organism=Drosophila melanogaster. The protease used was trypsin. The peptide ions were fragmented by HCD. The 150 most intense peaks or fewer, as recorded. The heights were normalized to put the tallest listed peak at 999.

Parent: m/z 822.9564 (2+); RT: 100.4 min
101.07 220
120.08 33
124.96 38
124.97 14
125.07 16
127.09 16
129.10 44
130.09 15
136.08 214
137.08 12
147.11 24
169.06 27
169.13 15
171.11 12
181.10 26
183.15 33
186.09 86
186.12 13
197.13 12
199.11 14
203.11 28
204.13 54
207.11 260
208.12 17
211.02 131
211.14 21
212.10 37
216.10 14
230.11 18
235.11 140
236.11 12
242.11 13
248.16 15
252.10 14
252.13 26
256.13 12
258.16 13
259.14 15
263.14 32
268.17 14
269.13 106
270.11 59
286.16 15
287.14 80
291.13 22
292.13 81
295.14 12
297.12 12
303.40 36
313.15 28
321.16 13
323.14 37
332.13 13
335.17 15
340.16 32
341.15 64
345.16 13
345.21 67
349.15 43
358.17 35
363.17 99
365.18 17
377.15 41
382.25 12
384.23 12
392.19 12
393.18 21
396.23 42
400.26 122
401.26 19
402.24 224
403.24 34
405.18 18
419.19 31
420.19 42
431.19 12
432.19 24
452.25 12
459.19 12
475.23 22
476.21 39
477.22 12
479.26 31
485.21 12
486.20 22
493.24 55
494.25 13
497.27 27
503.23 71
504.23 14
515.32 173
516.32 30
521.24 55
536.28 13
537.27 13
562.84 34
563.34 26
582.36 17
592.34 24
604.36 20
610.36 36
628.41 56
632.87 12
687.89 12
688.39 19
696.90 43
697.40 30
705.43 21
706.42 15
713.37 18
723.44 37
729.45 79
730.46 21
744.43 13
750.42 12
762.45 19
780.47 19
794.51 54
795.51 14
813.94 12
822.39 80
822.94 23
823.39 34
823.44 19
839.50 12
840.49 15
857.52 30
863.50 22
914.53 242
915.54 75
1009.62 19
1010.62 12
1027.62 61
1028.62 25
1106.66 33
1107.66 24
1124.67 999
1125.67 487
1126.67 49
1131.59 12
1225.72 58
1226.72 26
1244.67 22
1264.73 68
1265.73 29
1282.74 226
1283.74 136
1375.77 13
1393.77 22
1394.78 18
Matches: {"AYQGTPLGQTILGPTK": 0.99}
Chemical formula: C74H121N19O23
Matched intensity: 75%
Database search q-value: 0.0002
Protein match: Mitochondrial-processing peptidase subunit beta (UQCR-C1, Q9VFF0)
Residues: 184-199
Organism: Drosophila melanogaster
Ions assigned: y11 (1124.67), y11 isotope (1125.67), a2 (207.11), y9 (914.53), y13 (1282.74), y4 (402.24), immonium Q (101.07), immonium Y (136.08), y5 (515.32), b2 (235.11), y13 isotope (1283.74), int(QGT-H2O) (269.13), b3 (363.17), int(QG) (186.09), int(YQ) (292.13), int(QGT) (287.14), y7 (729.45), y9 isotope (915.54), b5-H2O (503.23), y13-H2O (1264.73), y3 (345.21), y10 (1027.62), y12 (1225.72), y6 (628.41), a5 (493.24), b5 (521.24), y11 2nd isotope (1126.67), y1-H2O (129.10), int(YQG) (349.15), y14-H2O++ (696.90), int(PLGQ) (396.23), b4 (420.19), int(QT-H2O) (212.10), int(PLGQTI) (610.36), y4 isotope (403.24), y11++ (562.84), int(PL-CO) (183.15), y11-H2O (1106.66), y5 isotope (516.32), y14-H2O++ isotope (697.40), y8 (857.52), y13-H2O isotope (1265.73), int(PLGQT) (497.27), y12 isotope (1226.72), y11++ isotope (563.34), int(TP-H2O) (181.10), y10 isotope (1028.62), y1 (147.11), y11-H2O isotope (1107.66), y14-NH3 (1393.77), int(PL) (211.14), y7 isotope (730.46), y12-H2O++ (604.36), y10-H2O (1009.62), y14-NH3 isotope (1394.78), b7-H2O (713.37), int(QT) (230.11), a2 isotope (208.12), y8-NH3 (840.49), y2 (248.16), a3 (335.17), y1-NH3 (130.09), b5-H2O isotope (504.23), int(PLG) (268.17), int(TP) (199.11), b3-H2O (345.16), a5 isotope (494.25), immonium Y isotope (137.08), y13-H2O++ (632.87), a4 (392.19), y4-H2O (384.23), p-H2O++ (813.94), int(LG) (171.11), y10-H2O isotope (1010.62), b2 isotope (236.11), y8-H2O (839.50), int(GTP) (256.13)